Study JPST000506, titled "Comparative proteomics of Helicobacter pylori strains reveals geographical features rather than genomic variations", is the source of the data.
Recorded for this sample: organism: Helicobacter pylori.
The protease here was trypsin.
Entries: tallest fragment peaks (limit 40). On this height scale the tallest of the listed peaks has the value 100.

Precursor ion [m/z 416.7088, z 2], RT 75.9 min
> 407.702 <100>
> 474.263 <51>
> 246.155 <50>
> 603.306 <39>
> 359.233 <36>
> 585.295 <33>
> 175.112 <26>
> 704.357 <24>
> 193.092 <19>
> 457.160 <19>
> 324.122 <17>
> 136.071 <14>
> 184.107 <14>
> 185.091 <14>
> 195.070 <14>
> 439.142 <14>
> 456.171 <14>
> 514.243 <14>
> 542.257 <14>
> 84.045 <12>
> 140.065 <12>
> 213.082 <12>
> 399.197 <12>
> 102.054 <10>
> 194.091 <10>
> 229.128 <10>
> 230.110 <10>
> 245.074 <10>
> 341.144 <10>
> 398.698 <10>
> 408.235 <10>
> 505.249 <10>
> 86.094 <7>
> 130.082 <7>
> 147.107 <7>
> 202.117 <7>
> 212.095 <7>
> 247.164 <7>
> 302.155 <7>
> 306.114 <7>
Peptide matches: {"QTEDLAR": "very strong"}
Elemental formula: C33H57N11O14
Precursor mass error: -6.7 ppm
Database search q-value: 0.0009
Species: Helicobacter pylori
Neutral mass: 831.403 Da
Order not fixed by the main ion series: none
Annotation:
> 407.702 <100> = precursor-H2O++
> 474.263 <51> = y4+
> 246.155 <50> = y2+
> 603.306 <39> = y5+
> 359.233 <36> = y3+
> 585.295 <33> = y5-H2O+
> 175.112 <26> = y1+
> 704.357 <24> = y6+
> 193.092 <19> = ?
> 457.160 <19> = b4-NH3+
> 324.122 <17> = ?
> 136.071 <14> = ?
> 184.107 <14> = ?
> 185.091 <14> = ?
> 195.070 <14> = ?
> 439.142 <14> = ?
> 456.171 <14> = b4-H2O+
> 514.243 <14> = ?
> 542.257 <14> = ?
> 84.045 <12> = immonium E-H2O
> 140.065 <12> = ?
> 213.082 <12> = b2-NH3+
> 399.197 <12> = ?
> 102.054 <10> = immonium E
> 194.091 <10> = ?
> 229.128 <10> = y2-NH3+
> 230.110 <10> = b2+
> 245.074 <10> = int ED
> 341.144 <10> = b3-H2O+
> 398.698 <10> = ?
> 408.235 <10> = ?
> 505.249 <10> = ?
> 86.094 <7> = immonium L/I
> 130.082 <7> = ?
> 147.107 <7> = ?
> 202.117 <7> = a2+
> 212.095 <7> = b2-H2O+
> 247.164 <7> = ?
> 302.155 <7> = y5++
> 306.114 <7> = ?